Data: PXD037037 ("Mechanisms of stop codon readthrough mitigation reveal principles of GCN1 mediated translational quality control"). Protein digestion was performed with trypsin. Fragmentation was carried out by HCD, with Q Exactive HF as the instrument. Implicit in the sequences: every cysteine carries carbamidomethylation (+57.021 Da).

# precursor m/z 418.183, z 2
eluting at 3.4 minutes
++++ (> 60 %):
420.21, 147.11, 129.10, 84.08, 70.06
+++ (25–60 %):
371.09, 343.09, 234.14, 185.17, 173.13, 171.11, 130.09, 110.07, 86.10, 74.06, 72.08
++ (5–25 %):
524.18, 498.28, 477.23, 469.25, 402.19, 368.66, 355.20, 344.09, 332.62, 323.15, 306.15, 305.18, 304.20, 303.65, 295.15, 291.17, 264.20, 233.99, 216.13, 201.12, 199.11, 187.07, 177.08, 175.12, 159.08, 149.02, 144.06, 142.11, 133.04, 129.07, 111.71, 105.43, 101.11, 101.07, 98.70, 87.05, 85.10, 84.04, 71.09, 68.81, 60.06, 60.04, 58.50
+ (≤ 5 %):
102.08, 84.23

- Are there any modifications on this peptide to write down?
  No, none.

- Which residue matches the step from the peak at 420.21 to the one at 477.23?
  Spacing 57.02 -> glycine (G), residue mass 57.02.

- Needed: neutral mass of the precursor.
  Taking the proton mass 1.00728 off the m/z and then multiplying by 2 gives 834.351 Da.

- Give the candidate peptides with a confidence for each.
  TPCGEGSK, probability 99%

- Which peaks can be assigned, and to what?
  60.04 [imm(S)], 70.06 [imm(P)], 74.06 [a1], 84.04 [imm(E-H2O)], 84.08 [imm(K-NH3)], 101.11 [imm(K)], 129.10 [y1-H2O], 130.09 [y1-NH3], 133.04 [imm(C(cam))], 147.11 [y1], 171.11 [a2], 199.11 [b2], 216.13 [y2-H2O], 234.14 [y2], 291.17 [y3], 420.21 [y4], 477.23 [y5]

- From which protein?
  Small ribosomal subunit protein uS10 (RPS20, P60866, Homo sapiens), residues 68 to 75 (not unique: other genes encoding it, 1).

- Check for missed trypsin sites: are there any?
  No, none.